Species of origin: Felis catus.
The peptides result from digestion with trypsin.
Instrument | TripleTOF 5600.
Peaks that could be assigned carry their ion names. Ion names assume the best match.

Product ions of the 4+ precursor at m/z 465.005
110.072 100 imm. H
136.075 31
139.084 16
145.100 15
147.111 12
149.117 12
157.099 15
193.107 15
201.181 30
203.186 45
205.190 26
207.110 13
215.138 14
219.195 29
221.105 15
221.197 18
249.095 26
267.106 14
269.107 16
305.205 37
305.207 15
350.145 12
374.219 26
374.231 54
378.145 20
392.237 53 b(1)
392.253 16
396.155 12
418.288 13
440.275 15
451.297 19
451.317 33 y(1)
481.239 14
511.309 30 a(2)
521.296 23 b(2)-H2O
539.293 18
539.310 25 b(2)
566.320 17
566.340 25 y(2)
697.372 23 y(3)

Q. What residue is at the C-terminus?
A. K = lysine.

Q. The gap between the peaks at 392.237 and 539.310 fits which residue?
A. The residue mass of phenylalanine (F) is 147.068, which matches the gap of 147.073.

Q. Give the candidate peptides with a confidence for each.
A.
* [+304.2054]-SFILEEHMDK[+304.2054] | very high

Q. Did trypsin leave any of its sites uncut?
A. No missed sites.

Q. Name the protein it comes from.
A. 3-hydroxyisobutyryl-CoA hydrolase (HIBCH, A0ABI7ZCK7), residues 290 to 299.

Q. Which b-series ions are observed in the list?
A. b1 and b2.

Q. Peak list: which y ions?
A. y1, y2 and y3.